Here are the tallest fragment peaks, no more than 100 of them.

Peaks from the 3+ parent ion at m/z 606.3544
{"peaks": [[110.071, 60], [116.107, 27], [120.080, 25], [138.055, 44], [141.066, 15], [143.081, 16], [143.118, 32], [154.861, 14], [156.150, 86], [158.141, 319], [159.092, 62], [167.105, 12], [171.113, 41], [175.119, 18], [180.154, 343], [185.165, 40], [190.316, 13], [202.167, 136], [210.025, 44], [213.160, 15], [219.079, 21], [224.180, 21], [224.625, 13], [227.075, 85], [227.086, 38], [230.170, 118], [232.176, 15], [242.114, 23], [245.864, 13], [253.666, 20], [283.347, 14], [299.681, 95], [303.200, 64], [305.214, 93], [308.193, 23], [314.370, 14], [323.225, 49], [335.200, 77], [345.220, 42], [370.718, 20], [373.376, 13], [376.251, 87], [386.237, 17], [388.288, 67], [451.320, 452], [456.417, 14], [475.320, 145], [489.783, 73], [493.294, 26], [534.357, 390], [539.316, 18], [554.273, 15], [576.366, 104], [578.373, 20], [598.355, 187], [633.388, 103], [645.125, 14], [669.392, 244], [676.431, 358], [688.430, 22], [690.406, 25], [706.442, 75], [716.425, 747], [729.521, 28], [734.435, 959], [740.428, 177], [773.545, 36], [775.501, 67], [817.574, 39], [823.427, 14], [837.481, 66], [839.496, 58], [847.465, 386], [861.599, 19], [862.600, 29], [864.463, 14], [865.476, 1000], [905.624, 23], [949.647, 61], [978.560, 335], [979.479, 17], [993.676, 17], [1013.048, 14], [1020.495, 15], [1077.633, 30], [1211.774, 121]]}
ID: [TMTpro]-AVTGTMLVAAM[Oxidation]K[TMTpro]
Probability: 0.99
Mods: a TMTpro tag on the N-terminus, oxidation on M11 and a TMTpro tag on K12 | Theoretical neutral mass: 1816.0448 Da | Precursor mass error: -1.9 ppm | Matched intensity: 72% | Stretches of unproven order: none
Peak annotations: 143.081: AA internal | 143.118: VA-CO internal | 171.113: VA internal | 185.165: LV-CO internal | 213.160: LV internal | 219.079: AM[Oxidation] internal | 299.681: y2++ | 303.200: y3-CH4SO++ | 305.214: intact tag | 335.200: y3++ | 370.718: y4++ | 376.251: b1 | 451.320: y1 | 475.320: b2 | 534.357: y2-CH4SO | 576.366: b3 | 598.355: y2 | 633.388: b4 | 669.392: y3 | 676.431: y4-CH4SO | 706.442: a5 | 716.425: b5-H2O | 734.435: b5 | 740.428: y4 | 775.501: y5-CH4SO | 837.481: a6 | 839.496: y5 | 847.465: b6-H2O | 865.476: b6 | 978.560: b7 | 1077.633: b8

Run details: Digested with trypsin. The instrument used was Orbitrap Exploris 480. Fragments with a clear isotope pattern were recalculated as singly charged ions.